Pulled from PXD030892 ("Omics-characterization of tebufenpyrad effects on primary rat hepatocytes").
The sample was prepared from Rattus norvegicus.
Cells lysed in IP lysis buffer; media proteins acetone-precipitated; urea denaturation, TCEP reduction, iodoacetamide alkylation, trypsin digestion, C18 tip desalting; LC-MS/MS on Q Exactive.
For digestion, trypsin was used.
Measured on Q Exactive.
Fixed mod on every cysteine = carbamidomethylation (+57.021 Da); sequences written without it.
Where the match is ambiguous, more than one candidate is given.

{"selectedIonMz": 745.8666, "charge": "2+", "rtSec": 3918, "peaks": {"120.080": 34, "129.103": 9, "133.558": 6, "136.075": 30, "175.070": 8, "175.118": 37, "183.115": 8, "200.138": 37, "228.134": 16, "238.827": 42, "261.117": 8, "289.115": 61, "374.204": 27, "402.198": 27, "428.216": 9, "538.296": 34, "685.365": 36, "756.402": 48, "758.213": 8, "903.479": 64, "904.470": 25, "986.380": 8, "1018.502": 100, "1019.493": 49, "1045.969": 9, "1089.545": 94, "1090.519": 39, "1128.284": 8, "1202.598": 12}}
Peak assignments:
- 120.080: F immonium
- 136.075: Y immonium
- 175.070: b2
- 175.118: y1
- 200.138: int(NL-CO)
- 228.134: int(NL)
- 261.117: a3
- 289.115: b3
- 374.204: a4
- 402.198: b4
- 538.296: y4
- 685.365: y5
- 756.402: y6
- 903.479: y7
- 1018.502: y8
- 1089.545: y9
- 1202.598: y10
Suggested sequence: SSNLADFAFSLYR
Confidence: secure
Calculated monoisotopic mass: 1489.7201 Da
Explained intensity: 75%
Measured neutral mass: 1489.719 Da
Termini: one end was not made by the enzyme
Residues the ladder does not order: S10-Y12